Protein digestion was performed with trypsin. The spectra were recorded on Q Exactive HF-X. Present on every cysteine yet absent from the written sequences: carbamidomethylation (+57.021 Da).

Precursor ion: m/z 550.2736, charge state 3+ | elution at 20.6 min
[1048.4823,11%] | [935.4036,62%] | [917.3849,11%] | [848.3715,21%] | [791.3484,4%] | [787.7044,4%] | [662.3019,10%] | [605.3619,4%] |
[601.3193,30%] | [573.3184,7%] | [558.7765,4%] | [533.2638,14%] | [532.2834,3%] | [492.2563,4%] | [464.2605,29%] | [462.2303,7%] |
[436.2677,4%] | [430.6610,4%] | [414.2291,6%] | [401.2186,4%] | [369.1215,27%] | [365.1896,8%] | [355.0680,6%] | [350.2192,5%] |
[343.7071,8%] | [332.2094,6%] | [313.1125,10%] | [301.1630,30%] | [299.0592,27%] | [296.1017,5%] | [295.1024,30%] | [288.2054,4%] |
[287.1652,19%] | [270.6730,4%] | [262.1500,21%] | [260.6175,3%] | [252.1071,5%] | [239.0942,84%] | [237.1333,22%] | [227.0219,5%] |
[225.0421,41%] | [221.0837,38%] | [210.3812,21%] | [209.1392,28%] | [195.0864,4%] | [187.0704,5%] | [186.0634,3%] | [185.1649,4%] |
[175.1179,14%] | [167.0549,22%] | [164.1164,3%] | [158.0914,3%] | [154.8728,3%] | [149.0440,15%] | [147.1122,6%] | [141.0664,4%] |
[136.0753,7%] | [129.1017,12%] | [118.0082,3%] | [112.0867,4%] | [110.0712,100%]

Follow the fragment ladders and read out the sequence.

The precursor ion at m/z 550.2736 carries charge 3+, so its neutral mass is 1647.799 Da.

y series from the C-terminal end, starting value H2O + H+ (19.018):
y1 175.1179: +156.1001 = R
y2 262.1500: +87.0321 = S
y4 462.2303: +200.0803 = a mass that would fit A + E
y5 533.2638: +71.0335 = A
y6 662.3019: +129.0381 = E
y7 791.3484: +129.0465 = E
y8 848.3715: +57.0231 = G
y9 935.4036: +87.0321 = S
y10 1048.4823: +113.0787 = L/I
What remains between the final y ion and the whole peptide (MH+)? 600.32 = a stretch of undetermined residues

Take a proton (1.007) as the start and read the b series from the N-terminus:
b2 237.1333: +236.1260 = a mass that would fit H + V
b3 350.2192: +113.0859 = L/I
b4 464.2605: +114.0413 = N
b5 601.3193: +137.0588 = H

Partial sequence: [gap 236.1260]LNHLSGEEA[gap 200.0803]SR. L stands for leucine or isoleucine, which have the same mass.

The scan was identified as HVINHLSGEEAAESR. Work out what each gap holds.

Gap 236.1260 -> HV (236.127)
Gap 200.0803 -> AE (200.080)
Calculated mass 1647.796 Da; observed 1647.799 Da.

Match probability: 0.99
Ion assignments: 110.0712 = Imm-H; 112.0867 = Imm-R-NH3; 158.0914 = y1-NH3; 175.1179 = y1; 187.0704 = int. GE; 209.1392 = a2; 237.1333 = b2; 252.1071 = int. NH; 262.1500 = y2; 301.1630 = b5^2; 332.2094 = b3-H2O; 350.2192 = b3; 365.1896 = int. INH; 401.2186 = b7^2; 436.2677 = a4; 462.2303 = y4; 464.2605 = b4; 533.2638 = y5; 558.7765 = b10^2; 601.3193 = b5; 662.3019 = y6; 791.3484 = y7; 848.3715 = y8; 917.3849 = y9-H2O; 935.4036 = y9; 1048.4823 = y10